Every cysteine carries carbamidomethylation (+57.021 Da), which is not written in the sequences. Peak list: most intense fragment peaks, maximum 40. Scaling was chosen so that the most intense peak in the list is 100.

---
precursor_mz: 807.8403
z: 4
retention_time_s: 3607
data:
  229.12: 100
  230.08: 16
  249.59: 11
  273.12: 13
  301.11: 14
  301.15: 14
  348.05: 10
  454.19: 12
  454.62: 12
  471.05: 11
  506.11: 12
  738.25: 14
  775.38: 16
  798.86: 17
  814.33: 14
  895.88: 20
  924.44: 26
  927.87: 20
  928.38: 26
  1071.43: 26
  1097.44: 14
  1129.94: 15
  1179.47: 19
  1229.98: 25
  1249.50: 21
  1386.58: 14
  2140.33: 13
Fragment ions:
y9: 1249.50
y10: 1386.58
y14++: 927.87
y17++: 1071.43
y19++: 1179.47
y20++: 1229.98
b2: 229.12
y14-CH4SO++: 895.88
internal-ND: 230.08
internal-GGDA: 301.11
internal-AQT: 301.15
y14++ M+1: 928.38
Sequence: VEIGGDAQTTDGTEPSHM(ox)HYENDENYFR - very likely, 90%
Modifications: oxidation on M18
Theoretical neutral mass: 3227.3374 Da
Mass error: -1.6 ppm
Matched intensity: 60%
Backbone bonds with an ion: 7 of 27
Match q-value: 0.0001
Protein match: Galactocerebrosidase (GALC, A0A671XEL4)
Position in protein: 101-128

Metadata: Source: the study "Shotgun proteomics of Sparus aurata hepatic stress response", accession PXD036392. The sample under study is from Sparus aurata. Experimental condition: material: liver; trial: overcrowding; time: 54 days. Proteolysis was carried out with trypsin. Analysis was carried out on Q Exactive.